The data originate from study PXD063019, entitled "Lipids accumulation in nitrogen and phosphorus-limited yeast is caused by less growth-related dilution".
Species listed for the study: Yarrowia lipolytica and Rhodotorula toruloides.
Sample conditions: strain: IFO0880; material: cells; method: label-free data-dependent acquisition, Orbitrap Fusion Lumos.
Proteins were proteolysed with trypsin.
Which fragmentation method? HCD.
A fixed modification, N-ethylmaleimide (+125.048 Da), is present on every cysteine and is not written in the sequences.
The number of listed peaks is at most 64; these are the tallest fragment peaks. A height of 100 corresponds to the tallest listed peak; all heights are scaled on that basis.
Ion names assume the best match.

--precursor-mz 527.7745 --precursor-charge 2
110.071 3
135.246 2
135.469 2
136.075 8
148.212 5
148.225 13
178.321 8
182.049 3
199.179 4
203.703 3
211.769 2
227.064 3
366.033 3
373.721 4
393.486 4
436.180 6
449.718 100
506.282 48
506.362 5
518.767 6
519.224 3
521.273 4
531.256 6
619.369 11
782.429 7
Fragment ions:
506.282,y4
619.369,y5
782.429,y6
436.180,b5
531.256,b6-H2O
518.767,precursor-H2O(2+)
110.071,immonium H
136.075,immonium Y
Sequences that fit:
#1 GGGTYIPPHR (high, 90%)
Error: -1.1 ppm
Explained intensity: 36%
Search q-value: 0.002
Measured neutral mass: 1053.534 Da